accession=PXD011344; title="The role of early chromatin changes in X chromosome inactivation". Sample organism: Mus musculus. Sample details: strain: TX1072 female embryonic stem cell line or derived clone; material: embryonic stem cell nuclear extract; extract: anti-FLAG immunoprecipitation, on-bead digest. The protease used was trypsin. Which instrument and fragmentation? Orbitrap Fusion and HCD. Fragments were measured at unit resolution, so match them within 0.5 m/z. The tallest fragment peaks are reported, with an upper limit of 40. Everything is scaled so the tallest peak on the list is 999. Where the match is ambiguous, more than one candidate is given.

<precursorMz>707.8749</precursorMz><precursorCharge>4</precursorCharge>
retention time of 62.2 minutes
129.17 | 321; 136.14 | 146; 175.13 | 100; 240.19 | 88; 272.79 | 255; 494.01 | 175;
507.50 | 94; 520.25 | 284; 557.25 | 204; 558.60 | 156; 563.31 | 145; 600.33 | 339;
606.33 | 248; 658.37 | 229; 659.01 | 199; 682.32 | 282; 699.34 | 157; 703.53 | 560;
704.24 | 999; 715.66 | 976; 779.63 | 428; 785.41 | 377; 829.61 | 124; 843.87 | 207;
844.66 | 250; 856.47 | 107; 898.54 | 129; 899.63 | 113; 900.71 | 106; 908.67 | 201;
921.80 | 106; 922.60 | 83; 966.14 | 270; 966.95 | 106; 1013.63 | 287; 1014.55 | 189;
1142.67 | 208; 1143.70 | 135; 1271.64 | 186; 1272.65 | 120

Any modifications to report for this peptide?
Negative.

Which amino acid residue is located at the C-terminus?
R (arginine).

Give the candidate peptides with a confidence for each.
VSRLEAELDEEKNTVELLTDRVNR (0.99)

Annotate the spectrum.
[(175.13, "y1"), (272.79, "y4^2+"), (494.01, "y8^2+"), (507.50, "b9^2+"), (520.25, "y13^3+"), (558.60, "y9^2+"), (606.33, "y15^3+"), (658.37, "y11^2+"), (682.32, "y17^3+"), (703.53, "precursor-18^4+"), (715.66, "y12^2+"), (779.63, "y13^2+"), (785.41, "b7"), (829.61, "y21^3+"), (843.87, "y14^2+"), (856.47, "y7-17"), (898.54, "b8"), (908.67, "y15^2+"), (921.80, "b16^2+"), (966.14, "y16^2+"), (1013.63, "b9"), (1014.55, "b9 iso1"), (1142.67, "b10"), (1143.70, "b10 iso1"), (1271.64, "b11"), (1272.65, "b11 iso1")]